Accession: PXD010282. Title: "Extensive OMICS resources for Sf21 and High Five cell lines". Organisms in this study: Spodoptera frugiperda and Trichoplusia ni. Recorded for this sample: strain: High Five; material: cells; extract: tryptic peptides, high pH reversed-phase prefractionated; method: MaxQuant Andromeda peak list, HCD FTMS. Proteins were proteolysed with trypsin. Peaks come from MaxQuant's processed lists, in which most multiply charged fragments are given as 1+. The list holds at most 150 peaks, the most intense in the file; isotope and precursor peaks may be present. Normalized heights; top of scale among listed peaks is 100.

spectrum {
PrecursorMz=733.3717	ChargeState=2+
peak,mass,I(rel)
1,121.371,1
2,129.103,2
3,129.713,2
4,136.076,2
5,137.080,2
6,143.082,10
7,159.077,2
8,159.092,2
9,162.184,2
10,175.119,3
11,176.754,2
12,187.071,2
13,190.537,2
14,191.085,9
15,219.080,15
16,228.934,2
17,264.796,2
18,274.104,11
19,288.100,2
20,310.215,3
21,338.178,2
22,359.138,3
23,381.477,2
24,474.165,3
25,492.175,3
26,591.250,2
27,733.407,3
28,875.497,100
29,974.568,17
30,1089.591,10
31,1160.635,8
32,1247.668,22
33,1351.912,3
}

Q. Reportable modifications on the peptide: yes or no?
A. None.

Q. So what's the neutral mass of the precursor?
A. 1464.729 Da, found by subtracting 1.00728 from the m/z and multiplying the difference by 2.

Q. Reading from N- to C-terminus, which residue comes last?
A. Arginine, i.e. R.

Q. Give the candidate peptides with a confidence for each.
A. SMSADVPLVVEYR
Posterior probability: 0.99
Other contenders: none found

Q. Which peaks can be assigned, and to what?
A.
ion	m/z
imm Y	136.076
internal SA	159.077
y1+	175.119
internal AD	187.071
a2+	191.085
b2+	219.080
internal SAD	274.104
b3-H2O+	288.100
internal VPL	310.215
y2+	338.178
b4-H2O+	359.138
b5-H2O+	474.165
b5+	492.175
b6+	591.250
y7+	875.497
y8+	974.568
y9+	1089.591
y10+	1160.635
y11+	1247.668

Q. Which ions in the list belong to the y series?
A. y1, y2, y7, y8, y9, y10 and y11.

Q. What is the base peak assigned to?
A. m/z 875.497 represents y7+, namely the last 7 residues (PLVVEYR), charge 1+.